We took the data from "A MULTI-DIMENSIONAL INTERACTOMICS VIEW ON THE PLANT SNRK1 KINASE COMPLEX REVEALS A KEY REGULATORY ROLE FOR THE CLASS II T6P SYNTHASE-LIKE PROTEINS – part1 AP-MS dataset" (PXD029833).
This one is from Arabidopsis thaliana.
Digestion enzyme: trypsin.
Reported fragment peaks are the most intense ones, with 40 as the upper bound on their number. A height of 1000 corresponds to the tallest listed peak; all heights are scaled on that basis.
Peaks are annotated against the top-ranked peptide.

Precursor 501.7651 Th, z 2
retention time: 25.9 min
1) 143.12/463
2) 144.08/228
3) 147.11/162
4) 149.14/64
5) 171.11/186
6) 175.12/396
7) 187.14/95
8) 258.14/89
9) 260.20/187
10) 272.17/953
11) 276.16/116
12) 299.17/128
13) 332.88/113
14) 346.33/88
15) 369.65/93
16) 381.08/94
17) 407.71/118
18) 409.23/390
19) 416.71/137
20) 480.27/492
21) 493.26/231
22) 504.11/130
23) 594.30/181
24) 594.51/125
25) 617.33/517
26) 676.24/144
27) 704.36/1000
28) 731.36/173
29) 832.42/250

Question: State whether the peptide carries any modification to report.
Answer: No reportable modification.

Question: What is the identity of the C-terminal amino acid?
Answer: R = arginine.

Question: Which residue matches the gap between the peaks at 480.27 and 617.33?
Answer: The spacing comes out at 137.06. That corresponds to histidine (H), residue mass 137.06.

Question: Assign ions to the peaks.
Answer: 175.12 y1 +R, 272.17 y2 +P, 409.23 y3 +H, 480.27 y4 +A, 617.33 y5 +H, 704.36 y6 +S, 832.42 y7 +Q, 416.71 y7^2, 171.11 b2 +GL, 299.17 b3 +Q, 594.30 b6 +SHA, 731.36 b7 +H, 407.71 y7-18^2, 143.12 a2, 493.26 parent-17^2

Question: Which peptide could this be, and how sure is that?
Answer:
#1 GLQSHAHPR | 99%

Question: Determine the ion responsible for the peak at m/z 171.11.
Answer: The peak at m/z 171.11 is assigned to b2, which represents the first 2 residues (GL), charge 1+.

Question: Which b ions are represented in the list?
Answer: b2, b3, b6 and b7.